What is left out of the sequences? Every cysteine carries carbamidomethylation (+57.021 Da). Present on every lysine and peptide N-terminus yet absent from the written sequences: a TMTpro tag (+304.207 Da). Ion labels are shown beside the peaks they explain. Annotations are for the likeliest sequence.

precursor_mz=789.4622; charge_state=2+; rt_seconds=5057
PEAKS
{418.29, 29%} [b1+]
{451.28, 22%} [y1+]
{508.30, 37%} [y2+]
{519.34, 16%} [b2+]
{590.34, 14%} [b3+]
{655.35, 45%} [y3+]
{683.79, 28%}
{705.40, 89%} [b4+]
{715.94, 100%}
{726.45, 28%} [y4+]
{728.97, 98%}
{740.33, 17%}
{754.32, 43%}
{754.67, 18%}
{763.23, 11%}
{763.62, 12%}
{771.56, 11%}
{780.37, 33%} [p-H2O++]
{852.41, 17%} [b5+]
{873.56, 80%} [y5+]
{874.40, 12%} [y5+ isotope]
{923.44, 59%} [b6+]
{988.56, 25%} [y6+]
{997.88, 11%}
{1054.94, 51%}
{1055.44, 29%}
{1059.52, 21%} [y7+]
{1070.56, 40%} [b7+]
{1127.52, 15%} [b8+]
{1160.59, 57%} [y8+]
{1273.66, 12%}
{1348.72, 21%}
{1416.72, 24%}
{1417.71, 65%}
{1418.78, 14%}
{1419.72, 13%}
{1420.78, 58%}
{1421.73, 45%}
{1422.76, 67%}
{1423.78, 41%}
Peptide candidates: {"LTADFAFGK": "confident, 99%"}
Modifications: only the fixed ones; Precursor error: -0.7 ppm; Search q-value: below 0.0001; Protein's organism: Streptomyces formicae; Neutral mass: 1576.910 Da

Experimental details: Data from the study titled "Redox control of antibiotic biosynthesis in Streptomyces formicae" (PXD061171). Sample origin: Streptomyces formicae. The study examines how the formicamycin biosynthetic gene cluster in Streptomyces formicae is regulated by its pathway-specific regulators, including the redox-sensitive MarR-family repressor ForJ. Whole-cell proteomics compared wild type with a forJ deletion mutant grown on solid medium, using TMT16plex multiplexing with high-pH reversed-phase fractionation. Sample conditions: material: whole-cell biomass; medium: SFM agar; time: 5 days growth. Digestion of the proteins employed trypsin. Instrument = Orbitrap Eclipse; fragmentation = CID. Fragment masses are of low resolution, good to about 0.5 m/z.